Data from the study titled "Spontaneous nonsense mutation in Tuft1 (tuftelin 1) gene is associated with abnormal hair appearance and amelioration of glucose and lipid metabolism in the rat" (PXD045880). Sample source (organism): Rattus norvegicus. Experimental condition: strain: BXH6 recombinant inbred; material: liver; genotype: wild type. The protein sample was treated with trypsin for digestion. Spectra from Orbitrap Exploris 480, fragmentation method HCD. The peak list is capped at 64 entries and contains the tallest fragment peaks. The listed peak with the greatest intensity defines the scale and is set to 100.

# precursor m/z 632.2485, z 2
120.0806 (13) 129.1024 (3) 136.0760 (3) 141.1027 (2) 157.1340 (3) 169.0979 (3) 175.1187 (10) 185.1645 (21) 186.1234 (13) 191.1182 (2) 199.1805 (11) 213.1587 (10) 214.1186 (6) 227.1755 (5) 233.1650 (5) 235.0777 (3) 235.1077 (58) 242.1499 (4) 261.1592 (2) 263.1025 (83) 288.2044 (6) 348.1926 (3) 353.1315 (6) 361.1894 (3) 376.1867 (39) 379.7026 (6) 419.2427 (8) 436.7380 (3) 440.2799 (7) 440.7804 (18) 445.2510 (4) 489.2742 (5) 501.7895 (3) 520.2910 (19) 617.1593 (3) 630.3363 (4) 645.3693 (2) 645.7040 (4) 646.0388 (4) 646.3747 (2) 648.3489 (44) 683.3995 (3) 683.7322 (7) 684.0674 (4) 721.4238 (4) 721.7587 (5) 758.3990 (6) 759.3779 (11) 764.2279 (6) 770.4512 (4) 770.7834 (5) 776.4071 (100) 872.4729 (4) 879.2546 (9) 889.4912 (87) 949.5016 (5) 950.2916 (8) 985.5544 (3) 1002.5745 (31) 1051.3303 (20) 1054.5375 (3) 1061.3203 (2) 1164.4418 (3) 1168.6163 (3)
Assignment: VLTADFC[+45.9877]DGC[+45.9877]K [0.90]
Modified residues: methylthio (MMTS) blocking on C7 and methylthio (MMTS) blocking on C10 | Elemental formula: C51H82N12O17S4 | Monoisotopic mass: 1262.4804 Da | Matched intensity: 13% | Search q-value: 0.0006 | Protein match: AarF domain containing kinase 5 (Adck5, G3V9I7) | Species: Rattus norvegicus
Annotation: 353.1315: y3; 617.1593: y5; 764.2279: y6; 879.2546: y7; 950.2916: y8; 1051.3303: y9; 1164.4418: y10; 213.1587: b2; 129.1024: y1-H2O; 185.1645: a2; 120.0806: immonium F
Probable co-eluting peptide: DFLLQQTMLR [z=2] - 175.1187: y1; 263.1025: b2; 288.2044: y2; 376.1867: b3; 419.2427: y3; 489.2742: b4; 520.2910: y4; 648.3489: y5; 776.4071: y6; 889.4912: y7; 1002.5745: y8